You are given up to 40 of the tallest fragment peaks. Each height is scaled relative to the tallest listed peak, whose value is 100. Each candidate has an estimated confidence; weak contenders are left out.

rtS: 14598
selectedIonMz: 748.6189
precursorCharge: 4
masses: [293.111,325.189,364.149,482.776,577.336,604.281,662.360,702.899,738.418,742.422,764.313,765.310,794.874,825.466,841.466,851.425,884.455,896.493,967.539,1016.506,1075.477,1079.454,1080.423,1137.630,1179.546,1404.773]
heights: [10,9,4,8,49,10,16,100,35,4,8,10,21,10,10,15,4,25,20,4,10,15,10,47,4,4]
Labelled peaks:
ion	m/z
int YE	293.11
int PGIG	325.19
int YEA	364.15
y14++	702.90
y15++	738.42
y7+	825.47
y8+	896.49
y9+	967.54
b9-H2O+	1075.48
y11+	1137.63
y14+	1404.77
Assignment: QLIDDMFETMYEAPGIGLAATQVNVHK
Match confidence: tentative, 60%
Runners-up: another sequence or form [tentative, 40%]
Observed mass: 2990.446 Da

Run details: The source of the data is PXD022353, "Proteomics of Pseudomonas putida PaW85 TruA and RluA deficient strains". Species of origin: Pseudomonas putida KT2440. Digestion of the proteins employed trypsin. MS/MS acquired on LTQ Orbitrap XL.